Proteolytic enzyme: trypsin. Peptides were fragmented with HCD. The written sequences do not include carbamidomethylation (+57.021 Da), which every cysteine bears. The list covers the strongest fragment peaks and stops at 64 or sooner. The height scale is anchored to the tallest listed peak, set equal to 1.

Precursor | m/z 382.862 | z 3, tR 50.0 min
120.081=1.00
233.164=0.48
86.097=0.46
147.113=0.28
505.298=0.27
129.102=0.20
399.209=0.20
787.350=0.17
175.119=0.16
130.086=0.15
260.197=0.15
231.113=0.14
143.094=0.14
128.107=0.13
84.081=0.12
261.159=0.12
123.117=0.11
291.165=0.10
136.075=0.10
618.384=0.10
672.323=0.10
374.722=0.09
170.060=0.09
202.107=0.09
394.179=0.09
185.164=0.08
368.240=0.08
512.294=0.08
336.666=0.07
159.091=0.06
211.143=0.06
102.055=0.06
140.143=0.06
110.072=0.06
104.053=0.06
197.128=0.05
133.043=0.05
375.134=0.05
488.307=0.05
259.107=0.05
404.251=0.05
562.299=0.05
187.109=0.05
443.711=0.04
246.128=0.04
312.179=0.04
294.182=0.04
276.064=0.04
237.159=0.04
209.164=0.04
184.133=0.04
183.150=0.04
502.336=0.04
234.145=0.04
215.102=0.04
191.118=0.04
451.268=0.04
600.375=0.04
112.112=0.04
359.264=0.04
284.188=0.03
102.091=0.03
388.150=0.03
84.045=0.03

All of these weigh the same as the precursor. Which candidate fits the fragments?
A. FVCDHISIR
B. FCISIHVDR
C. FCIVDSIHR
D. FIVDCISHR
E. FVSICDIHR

D, that is, FIVDCISHR. b and y ions matched in the spectrum: 1 for A, 1 for B, 3 for C, 10 for D and 2 for E.

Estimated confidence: 99%
What each peak is: 86.097 imm L/I; 110.072 imm H; 120.081 imm F; 133.043 imm C(cam); 175.119 y1; 187.109 internal VD-CO; 215.102 internal VD; 233.164 a2; 261.159 b2; 276.064 internal DC; 312.179 y2; 336.666 y5++; 375.134 internal VDC; 394.179 y6++; 399.209 y3; 443.711 y7++; 512.294 y4; 672.323 y5; 787.350 y6